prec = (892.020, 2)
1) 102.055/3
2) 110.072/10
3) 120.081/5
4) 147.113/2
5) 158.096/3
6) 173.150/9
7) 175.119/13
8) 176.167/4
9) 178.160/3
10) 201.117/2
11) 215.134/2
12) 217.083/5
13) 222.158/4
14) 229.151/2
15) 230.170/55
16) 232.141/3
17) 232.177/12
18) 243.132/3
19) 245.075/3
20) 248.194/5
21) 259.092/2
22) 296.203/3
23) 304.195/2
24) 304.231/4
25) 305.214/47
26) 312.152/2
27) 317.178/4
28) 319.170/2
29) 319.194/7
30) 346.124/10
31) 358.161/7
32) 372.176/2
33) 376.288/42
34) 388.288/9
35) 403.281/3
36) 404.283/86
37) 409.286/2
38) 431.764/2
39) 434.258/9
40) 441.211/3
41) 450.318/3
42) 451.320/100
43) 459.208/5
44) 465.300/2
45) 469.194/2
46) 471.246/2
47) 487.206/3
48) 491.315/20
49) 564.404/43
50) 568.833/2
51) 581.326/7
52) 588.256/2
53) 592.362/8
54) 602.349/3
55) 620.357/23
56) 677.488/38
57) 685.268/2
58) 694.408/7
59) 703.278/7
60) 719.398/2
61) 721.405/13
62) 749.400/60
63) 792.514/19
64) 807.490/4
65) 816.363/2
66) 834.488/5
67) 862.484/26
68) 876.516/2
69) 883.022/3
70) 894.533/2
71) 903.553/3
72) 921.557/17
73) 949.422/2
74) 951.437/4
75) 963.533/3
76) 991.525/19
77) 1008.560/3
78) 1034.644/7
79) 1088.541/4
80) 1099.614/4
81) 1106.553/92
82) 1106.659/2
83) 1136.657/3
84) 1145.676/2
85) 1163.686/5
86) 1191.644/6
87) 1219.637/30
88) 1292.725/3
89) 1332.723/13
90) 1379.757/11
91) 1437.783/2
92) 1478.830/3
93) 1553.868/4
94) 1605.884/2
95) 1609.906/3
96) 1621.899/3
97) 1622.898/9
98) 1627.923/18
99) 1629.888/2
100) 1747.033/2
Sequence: (tmtpro)-VSEEIEDIIK(tmtpro)
Chance of being right: 0.99
Monoisotopic mass: 1782.0272 Da
Intensity explained: 73%
Bond coverage: 9 of 9
Protein match: Gamma-glutamylcyclotransferase (GGCT, O75223)
Protein positions: 172-181
Organism: Homo sapiens
Precursor neutral mass: 1782.025 Da
Residues the ladder does not order: none
Explained peaks:
451.32	y1
1106.55	b7
404.28	b1
749.40	b4
305.21	tag ion
564.40	y2
376.29	a1
677.49	y3
1219.64	b8
862.48	b5
620.36	b3
491.32	b2
991.53	b6
792.51	y4
921.56	y5
1332.72	b9
721.41	a4
1379.76	y9
346.12	internal SEE
592.36	a3
1034.64	y6
358.16	internal IED
1191.64	a8
217.08	internal SE
834.49	a5
459.21	internal SEEI
1163.69	y7
1088.54	b7-H2O
1292.73	y8
243.13	internal EI
102.06	imm. E
903.55	y5-H2O
245.08	internal ED
487.21	internal EIED
602.35	b3-H2O
883.02	prec-H2O++
963.53	a6
471.25	internal IEDI
372.18	internal EEI
259.09	internal EE
1145.68	y7-H2O

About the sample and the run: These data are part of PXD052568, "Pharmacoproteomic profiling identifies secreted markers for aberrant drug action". The origin of the sample is Homo sapiens. Secretome or cell samples prepared by SP3 with trypsin/LysC digestion, TMT or TMTpro labelling, and high-pH reversed-phase fractionation. Nano-LC C18 (50 cm) separation, data-dependent HCD on Q Exactive or Orbitrap Fusion Lumos. Sample details: strain: HepaRG. Digested with trypsin.